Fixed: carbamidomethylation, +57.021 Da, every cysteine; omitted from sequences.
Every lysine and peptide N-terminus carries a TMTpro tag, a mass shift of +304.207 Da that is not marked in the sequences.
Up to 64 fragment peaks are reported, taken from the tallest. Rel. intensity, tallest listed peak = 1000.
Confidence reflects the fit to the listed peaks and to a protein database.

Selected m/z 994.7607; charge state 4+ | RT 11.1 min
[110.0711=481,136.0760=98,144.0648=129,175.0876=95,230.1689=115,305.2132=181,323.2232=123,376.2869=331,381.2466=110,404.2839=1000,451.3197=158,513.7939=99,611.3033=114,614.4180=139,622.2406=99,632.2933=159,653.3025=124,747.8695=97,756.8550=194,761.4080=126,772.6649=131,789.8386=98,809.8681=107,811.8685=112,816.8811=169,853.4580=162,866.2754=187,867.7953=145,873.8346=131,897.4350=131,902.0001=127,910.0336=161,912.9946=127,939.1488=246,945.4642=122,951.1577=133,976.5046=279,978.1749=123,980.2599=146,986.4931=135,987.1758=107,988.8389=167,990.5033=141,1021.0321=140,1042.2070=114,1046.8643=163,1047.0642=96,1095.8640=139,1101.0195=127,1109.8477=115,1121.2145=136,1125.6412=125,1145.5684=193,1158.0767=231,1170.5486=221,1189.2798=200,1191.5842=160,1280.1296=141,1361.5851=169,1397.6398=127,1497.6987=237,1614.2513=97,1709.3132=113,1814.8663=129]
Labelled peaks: y1 +K = 451.3197, y5 = 853.4580, y7 +EY = 1145.5684, y10(2+) +HTE = 756.8550, y29(3+) = 1191.5842, b1 +V = 404.2839, b3 +PL = 614.4180, b8 = 1125.6412, b21(3+) = 867.7953, y13-H2O(2+) = 897.4350, a1 = 376.2869, precursor-NH3(4+) = 990.5033, internal PLVA = 381.2466, Imm-H = 110.0711, Imm-Y = 136.0760, cleaved tag = 305.2132
Rank 1: VPLVAPEDLRDDIIENAPTTHTEEYSGEEK [0.90]
Elemental formula: C161[13C]14H277N39[15N]4O61
Precursor error: -2.7 ppm
Matched intensity: 36%
From protein: Protein arginine N-methyltransferase 5 (PRMT5, O14744)
Protein positions: 155-184
Protein's organism: Homo sapiens
Measured neutral mass: 3975.014 Da
Residues whose order the peaks leave open: P2-L3, V4-D8, L9-T20, T22-E23, E24-Y25, S26-E29

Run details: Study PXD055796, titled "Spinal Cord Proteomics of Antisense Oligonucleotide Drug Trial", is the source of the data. Organism of origin: Homo sapiens. Conditions of this sample: run type: fraction series; material: spinal cord tissue; extract: high-pH reversed-phase peptide fraction; fraction: 55. Peptides were generated by digestion with trypsin. Acquisition details: instrument Orbitrap Astral, fragmentation HCD.